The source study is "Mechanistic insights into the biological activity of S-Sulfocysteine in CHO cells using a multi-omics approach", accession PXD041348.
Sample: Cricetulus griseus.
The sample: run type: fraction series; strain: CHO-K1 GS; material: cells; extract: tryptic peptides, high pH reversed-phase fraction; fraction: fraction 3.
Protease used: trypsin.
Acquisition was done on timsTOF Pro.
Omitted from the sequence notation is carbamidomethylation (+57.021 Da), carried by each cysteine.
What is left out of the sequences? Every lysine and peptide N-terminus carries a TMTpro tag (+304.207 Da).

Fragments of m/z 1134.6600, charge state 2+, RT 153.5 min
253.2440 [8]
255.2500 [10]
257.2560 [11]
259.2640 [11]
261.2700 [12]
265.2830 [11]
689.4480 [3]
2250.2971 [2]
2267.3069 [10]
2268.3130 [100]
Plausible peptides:
1. ALTVPELTQQVFDAK | 0.60
2. none of these | 0.40
Neutral mass: 2267.305 Da
Peaks accounted for:
* 689.4480 = b4
* 2268.3130 = parent